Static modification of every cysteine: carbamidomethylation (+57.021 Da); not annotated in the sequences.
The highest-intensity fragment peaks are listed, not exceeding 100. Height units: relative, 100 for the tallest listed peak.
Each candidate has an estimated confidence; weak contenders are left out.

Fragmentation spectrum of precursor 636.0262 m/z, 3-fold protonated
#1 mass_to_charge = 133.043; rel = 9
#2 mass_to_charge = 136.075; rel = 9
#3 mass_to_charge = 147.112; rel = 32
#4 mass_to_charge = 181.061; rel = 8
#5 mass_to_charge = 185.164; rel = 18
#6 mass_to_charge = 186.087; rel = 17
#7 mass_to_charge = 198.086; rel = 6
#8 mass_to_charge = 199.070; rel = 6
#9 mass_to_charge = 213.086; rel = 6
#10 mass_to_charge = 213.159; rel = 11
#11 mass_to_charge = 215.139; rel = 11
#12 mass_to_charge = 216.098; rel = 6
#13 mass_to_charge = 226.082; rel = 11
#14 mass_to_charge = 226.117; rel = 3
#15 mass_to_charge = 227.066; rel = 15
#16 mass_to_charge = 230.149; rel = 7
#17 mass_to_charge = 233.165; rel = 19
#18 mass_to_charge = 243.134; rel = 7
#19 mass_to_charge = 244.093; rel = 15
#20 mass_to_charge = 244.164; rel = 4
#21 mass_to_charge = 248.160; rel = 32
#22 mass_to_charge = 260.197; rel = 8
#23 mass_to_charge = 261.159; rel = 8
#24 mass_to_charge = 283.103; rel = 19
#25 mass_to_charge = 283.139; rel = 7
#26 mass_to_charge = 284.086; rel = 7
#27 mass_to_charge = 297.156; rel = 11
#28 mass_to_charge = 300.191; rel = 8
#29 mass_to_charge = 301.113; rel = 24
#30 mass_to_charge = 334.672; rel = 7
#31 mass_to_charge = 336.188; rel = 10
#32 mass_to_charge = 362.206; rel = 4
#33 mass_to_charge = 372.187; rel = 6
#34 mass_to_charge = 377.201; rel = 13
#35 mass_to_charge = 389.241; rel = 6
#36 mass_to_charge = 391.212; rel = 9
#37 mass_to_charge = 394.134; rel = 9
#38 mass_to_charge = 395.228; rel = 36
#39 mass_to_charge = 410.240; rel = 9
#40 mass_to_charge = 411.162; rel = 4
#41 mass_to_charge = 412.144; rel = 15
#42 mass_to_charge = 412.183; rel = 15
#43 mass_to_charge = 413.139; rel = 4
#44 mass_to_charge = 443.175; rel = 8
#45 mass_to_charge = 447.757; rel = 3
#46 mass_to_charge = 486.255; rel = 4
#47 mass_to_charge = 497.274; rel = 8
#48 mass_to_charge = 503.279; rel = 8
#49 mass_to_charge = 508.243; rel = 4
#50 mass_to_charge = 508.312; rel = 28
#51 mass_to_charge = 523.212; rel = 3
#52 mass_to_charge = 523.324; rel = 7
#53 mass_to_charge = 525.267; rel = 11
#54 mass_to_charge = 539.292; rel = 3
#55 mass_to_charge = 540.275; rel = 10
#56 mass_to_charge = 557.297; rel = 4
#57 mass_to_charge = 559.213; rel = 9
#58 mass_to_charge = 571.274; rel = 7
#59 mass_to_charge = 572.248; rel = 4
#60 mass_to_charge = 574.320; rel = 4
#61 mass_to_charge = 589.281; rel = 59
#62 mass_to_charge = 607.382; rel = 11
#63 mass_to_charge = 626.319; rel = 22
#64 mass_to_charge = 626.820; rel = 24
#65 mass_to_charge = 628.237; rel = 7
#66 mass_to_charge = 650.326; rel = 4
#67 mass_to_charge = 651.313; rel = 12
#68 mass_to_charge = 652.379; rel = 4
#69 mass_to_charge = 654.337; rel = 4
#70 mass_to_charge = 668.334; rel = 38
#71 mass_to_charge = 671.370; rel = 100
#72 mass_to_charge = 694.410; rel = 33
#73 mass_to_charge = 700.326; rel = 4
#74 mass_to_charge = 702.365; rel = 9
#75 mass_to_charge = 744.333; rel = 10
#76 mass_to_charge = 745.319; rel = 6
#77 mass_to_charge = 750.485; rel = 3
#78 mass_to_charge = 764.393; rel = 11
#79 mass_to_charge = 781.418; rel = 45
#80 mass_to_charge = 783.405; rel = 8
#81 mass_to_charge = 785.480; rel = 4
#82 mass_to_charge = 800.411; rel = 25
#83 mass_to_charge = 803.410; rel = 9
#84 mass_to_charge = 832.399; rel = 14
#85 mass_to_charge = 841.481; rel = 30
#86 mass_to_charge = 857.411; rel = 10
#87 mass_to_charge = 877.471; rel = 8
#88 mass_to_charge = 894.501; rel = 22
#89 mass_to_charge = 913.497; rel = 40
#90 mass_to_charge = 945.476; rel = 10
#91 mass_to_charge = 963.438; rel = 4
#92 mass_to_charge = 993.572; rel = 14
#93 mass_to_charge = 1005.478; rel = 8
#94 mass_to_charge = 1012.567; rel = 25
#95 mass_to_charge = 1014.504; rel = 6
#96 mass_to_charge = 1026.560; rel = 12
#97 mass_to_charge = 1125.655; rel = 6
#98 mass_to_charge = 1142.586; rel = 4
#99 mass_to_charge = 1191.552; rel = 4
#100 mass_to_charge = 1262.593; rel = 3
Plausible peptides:
1. [Acetyl]-SNKPAQLLVIEPANELK [99%]
Calculated mass: 1905.0571 Da
Matched intensity: 50%
Bonds covered: 14 of 16
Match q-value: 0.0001
Residues the ladder does not order: S1-N2, P4-A5
Annotation: {"y1": 147.112, "int LV-CO": 185.164, "int AN": 186.087, "int LV": 213.159, "int IE-CO": 215.139, "a2": 216.098, "b2-H2O": 226.082, "b4-H2O++": 226.117, "b2-NH3": 227.066, "int IE": 243.134, "b2": 244.093, "y2": 260.197, "int PAN": 283.139, "int PAQ": 297.156, "b6++": 334.672, "y6++": 336.188, "b3": 372.187, "y3": 389.241, "b7++": 391.212, "int PAQL": 410.240, "int EPAN": 412.183, "b8++": 447.757, "y4-NH3": 486.255, "y4": 503.279, "int PAQLL": 523.324, "int PANEL": 525.267, "b5": 540.275, "y5-NH3": 557.297, "y5": 574.320, "b6-H2O": 650.326, "b6-NH3": 651.313, "y6-NH3": 654.337, "b6": 668.334, "y6": 671.370, "b7-NH3": 764.393, "b7": 781.418, "y7": 800.411, "b8-NH3": 877.471, "b8": 894.501, "y8": 913.497, "b9": 993.572, "y9": 1012.567, "y10": 1125.655}

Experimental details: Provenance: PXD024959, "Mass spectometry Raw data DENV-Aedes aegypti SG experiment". Species listed for the study: Aedes aegypti and Dengue virus. Digestion enzyme: trypsin.